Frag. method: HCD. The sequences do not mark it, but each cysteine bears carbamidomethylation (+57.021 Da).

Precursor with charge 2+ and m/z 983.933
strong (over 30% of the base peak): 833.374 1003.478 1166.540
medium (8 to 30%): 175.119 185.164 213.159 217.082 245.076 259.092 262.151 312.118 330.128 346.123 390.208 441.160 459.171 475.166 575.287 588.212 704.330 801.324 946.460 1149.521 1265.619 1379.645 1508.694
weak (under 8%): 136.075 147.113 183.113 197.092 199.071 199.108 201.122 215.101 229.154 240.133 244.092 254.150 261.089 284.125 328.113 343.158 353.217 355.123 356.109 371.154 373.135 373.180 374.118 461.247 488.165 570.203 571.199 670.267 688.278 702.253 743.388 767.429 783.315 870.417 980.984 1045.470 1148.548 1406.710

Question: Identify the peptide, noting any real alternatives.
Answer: [Acetyl]-ATDEENVYGLEENAQSR (confidence 0.99)

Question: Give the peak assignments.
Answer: 175.12 [y1], 262.15 [y2], 390.21 [y3], 461.25 [y4], 575.29 [y5], 704.33 [y6], 833.37 [y7], 946.46 [y8], 1003.48 [y9], 1166.54 [y10], 1265.62 [y11], 1379.65 [y12], 1508.69 [y13], 215.10 [b2], 330.13 [b3], 459.17 [b4], 588.21 [b5], 702.25 [b6], 801.32 [b7], 373.18 [y3-17], 1149.52 [y10-17], 197.09 [b2-18], 312.12 [b3-18], 441.16 [b4-18], 570.20 [b5-18], 783.32 [b7-18], 199.07 [internal TD-18], 217.08 [internal TD], 244.09 [internal EN], 245.08 [internal DE], 259.09 [internal EE], 328.11 [internal TDE-18], 343.16 [internal ENV], 346.12 [internal TDE], 355.12 [internal EEN-18], 356.11 [internal DEE-18], 373.14 [internal EEN], 374.12 [internal DEE], 475.17 [internal TDEE], 136.08 [Imm-Y]

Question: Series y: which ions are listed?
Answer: y1, y2, y3, y4, y5, y6, y7, y8, y9, y10, y11, y12 and y13.

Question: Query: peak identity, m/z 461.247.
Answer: The signal at m/z 461.247 is annotated y4: the last 4 residues (AQSR), charge 1+.

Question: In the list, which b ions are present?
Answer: b2, b3, b4, b5, b6 and b7.

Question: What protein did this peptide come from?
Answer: GTPase IMAP family member 1 (GIMAP1, Q8WWP7), residues 7 to 23.